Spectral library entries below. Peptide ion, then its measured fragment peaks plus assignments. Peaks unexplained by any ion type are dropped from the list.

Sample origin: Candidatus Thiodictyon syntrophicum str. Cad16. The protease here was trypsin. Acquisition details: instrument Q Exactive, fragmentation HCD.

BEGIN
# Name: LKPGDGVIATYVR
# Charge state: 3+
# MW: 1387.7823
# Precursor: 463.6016
{136.075, 12%} = imm Y, {158.092, 10%} = y1-17, {175.119, 38%} = y1, {270.108, 16%} = PGD internal, {274.188, 8%} = y2,
{327.129, 37%} = PGDG internal, {398.203, 28%} = KPGD internal, {426.197, 47%} = PGDGV internal, {437.250, 44%} = y3, {538.299, 83%} = y4,
{591.325, 27%} = y5-18, {609.335, 100%} = y5, {667.377, 43%} = b7, {704.408, 28%} = y6-18, {722.420, 38%} = y6,
{1032.547, 10%} = y10-18
END
How sure: 98%

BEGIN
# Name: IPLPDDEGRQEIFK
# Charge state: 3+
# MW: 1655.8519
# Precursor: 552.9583
{120.081, 15%} = imm F, {129.102, 8%} = y1-18, {130.086, 6%} = y1-17, {147.112, 9%} = y1, {183.149, 60%} = a2,
{211.144, 27%} = b2, {213.087, 14%} = PD internal, {294.180, 15%} = y2, {326.171, 7%} = LPD internal, {407.266, 4%} = y3,
{503.771, 4%} = y8^2+, {561.284, 16%} = b10^2+, {667.322, 100%} = y11^2+, {723.863, 14%} = y12^2+, {724.366, 15%} = y12^2+ isotope,
{772.382, 7%} = y13^2+, {1333.622, 6%} = y11
END
How sure: 99%

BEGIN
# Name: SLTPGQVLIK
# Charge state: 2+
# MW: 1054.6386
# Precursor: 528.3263
{129.102, 3%} = y1-18, {147.113, 6%} = y1, {173.128, 100%} = a2, {199.108, 4%} = TP internal, {201.123, 59%} = b2,
{215.139, 5%} = LT internal, {283.140, 8%} = PGQ internal, {302.170, 7%} = b3, {373.280, 6%} = y3, {377.743, 67%} = y7^2+,
{382.208, 18%} = PGQV internal, {419.261, 10%} = y8-18^2+, {428.267, 9%} = y8^2+, {495.292, 19%} = PGQVL internal, {519.320, 5%} = precursor-18^2+,
{657.429, 19%} = y6, {754.481, 79%} = y7, {855.531, 7%} = y8
END
How sure: 99%